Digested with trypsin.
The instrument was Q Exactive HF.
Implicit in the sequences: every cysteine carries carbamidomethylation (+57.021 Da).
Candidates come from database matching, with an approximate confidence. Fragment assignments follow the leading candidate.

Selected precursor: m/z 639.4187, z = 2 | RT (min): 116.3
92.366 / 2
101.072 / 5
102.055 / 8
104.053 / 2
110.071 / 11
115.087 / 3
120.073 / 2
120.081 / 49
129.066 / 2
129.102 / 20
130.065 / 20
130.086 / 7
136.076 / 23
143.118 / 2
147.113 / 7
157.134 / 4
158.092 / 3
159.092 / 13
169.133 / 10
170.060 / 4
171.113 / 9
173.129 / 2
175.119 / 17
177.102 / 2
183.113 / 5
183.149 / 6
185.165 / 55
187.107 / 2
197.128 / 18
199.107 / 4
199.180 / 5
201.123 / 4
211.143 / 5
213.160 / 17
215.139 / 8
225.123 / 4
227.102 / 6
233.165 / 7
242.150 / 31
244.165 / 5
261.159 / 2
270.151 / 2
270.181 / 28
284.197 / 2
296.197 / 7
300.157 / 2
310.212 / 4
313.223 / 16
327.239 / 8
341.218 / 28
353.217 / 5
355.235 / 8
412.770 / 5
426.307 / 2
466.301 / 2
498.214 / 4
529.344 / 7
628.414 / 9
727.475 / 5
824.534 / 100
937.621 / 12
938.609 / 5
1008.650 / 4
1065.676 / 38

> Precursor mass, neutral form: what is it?
First m/z − 1.00728, then × 2: 1276.823 Da.

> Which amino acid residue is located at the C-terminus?
Arginine, symbol R.

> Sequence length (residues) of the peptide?
The peptide is 13 residues long.

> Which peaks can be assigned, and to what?
175.119 y1 | 529.344 y5 | 628.414 y6 | 727.475 y7 | 824.534 y8 | 412.770 y8²⁺ | 937.621 y9 | 1008.650 y10 | 1065.676 y11 | 213.160 b2 | 270.181 b3 | 341.218 b4 | 158.092 y1-NH3 | 185.165 a2 | 313.223 a4 | 101.072 GA-CO internal | 129.066 GA internal | 143.118 IG-CO internal | 169.133 PV-CO internal | 171.113 IG internal | 183.149 LP-CO internal | 197.128 PV internal | 211.143 LP internal | 242.150 IGA internal | 284.197 GLI internal | 296.197 PVV internal | 310.212 LPV internal | 353.217 PVVG internal | 355.235 IGAL internal | 466.301 PVVGL internal

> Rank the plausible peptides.
  VIGALPVVGLIAR	secure

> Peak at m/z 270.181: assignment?
The ion observed at m/z 270.181 is b3. It represents the first 3 residues (VIG), charge 1+.

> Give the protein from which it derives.
Photosystem I assembly factor PSA3, chloroplastic (LOC100798132, I1N5S4), residues 74 to 86 (shared; other genes: 1).